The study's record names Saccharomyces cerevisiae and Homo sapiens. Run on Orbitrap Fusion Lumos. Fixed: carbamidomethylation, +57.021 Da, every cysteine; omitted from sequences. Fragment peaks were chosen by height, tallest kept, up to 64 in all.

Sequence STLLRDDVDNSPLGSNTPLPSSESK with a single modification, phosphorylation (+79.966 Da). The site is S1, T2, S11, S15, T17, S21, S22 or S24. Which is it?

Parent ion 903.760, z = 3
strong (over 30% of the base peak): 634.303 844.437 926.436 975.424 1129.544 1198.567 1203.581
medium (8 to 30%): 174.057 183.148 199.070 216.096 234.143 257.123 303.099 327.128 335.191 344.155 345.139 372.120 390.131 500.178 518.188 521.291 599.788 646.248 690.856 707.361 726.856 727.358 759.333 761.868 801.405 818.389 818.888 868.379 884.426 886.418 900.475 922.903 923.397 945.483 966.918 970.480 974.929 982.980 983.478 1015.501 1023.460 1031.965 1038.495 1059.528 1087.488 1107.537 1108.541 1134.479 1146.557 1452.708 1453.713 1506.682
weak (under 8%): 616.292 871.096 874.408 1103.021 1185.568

S11 bears the modification, and the peptide is STLLRDDVDNS[Phospho]PLGSNTPLPSSESK. The modification must be on S11, not on S15, to fit y14 2+ at 707.361, y11 at 1146.557 and y12 at 1203.581. y9 at 945.483, y11 at 1146.557 and y12 at 1203.581: consistent with S11, not with T17. Judged by b7 at 801.405, b8 at 900.475 and b9 at 1015.501, the fit is to S11 and not to T2.

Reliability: very high, 99%
Marked peaks:
  216.10 int NT
  234.14 y2
  599.79 b11-H3PO4 2+
  616.29 y6-H2O
  634.30 y6
  707.36 y14 2+
  801.41 b7
  844.44 y8
  871.10 precursor-H3PO4 3+
  884.43 b17-H3PO4 2+
  900.48 b8
  945.48 y9
  1015.50 b9
  1059.53 y10
  1129.54 b10
  1146.56 y11
  1185.57 y12-H2O
  1198.57 b11-H3PO4
  1203.58 y12
  1506.68 b13